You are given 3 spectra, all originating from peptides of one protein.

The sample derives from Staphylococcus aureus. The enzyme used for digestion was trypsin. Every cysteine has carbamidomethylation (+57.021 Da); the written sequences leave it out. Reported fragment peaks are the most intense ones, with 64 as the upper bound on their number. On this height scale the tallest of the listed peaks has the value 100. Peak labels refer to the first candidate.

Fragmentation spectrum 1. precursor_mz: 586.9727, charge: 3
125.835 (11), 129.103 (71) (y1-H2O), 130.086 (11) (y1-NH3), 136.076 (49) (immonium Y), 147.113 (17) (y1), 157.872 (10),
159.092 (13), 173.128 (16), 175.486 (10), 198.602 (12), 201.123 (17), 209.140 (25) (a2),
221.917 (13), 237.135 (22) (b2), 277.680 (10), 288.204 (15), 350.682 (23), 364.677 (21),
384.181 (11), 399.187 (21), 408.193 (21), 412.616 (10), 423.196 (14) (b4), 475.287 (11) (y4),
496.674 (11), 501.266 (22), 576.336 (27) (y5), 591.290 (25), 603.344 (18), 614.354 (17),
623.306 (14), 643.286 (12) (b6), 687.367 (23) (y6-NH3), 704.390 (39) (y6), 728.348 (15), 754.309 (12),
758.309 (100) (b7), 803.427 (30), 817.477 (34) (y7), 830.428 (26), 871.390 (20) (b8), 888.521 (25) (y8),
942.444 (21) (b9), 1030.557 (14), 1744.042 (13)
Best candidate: HVDAGYDIAIQTAKEK [0.99]

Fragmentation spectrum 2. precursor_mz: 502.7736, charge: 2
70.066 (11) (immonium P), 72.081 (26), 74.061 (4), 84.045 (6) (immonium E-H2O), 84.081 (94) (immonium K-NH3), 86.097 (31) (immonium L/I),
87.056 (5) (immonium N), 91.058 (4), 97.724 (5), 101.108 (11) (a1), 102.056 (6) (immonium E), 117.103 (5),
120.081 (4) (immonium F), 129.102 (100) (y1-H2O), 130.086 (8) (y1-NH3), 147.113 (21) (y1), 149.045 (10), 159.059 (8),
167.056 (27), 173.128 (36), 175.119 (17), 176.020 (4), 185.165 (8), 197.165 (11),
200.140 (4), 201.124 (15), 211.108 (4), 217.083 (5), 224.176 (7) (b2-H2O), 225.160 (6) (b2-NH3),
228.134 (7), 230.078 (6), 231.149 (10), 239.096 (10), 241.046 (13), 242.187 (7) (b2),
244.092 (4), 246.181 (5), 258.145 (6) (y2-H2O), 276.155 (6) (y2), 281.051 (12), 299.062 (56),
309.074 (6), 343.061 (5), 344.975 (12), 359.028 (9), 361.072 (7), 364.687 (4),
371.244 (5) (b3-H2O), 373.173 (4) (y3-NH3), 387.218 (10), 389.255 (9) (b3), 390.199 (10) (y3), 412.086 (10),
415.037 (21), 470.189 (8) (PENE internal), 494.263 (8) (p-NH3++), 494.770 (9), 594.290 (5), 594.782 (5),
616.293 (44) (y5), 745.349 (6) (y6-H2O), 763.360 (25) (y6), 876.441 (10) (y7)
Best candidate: KLFPENEK [0.99]

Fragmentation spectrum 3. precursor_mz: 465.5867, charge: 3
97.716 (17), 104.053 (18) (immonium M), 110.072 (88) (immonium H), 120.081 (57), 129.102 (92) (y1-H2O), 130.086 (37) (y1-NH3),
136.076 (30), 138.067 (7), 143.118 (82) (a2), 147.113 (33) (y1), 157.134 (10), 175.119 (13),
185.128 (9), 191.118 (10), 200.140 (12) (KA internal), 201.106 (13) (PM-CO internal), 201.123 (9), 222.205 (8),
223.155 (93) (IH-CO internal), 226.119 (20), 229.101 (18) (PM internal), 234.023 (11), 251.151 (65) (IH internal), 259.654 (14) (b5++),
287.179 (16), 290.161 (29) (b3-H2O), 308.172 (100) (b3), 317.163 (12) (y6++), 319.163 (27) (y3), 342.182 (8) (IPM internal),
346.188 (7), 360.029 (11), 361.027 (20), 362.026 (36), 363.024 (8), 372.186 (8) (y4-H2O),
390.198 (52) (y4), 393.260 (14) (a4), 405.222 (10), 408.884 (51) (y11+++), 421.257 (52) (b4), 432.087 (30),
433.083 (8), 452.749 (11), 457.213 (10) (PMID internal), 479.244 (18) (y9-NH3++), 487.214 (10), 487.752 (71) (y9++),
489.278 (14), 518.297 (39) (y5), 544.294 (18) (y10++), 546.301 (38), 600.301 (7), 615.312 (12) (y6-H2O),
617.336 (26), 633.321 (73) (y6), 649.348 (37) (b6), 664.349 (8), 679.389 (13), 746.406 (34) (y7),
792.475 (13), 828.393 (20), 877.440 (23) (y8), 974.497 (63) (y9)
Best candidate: GIHIPMIDKAGDK [0.99]

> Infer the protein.
Urocanate hydratase (hutU, Q931G1).

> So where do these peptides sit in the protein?
KLFPENEK (374-381), HVDAGYDIAIQTAKEK (525-540), GIHIPMIDKAGDK (541-553).

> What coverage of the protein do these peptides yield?
The sequence coverage is 37 of 553 residues, equal to 7%.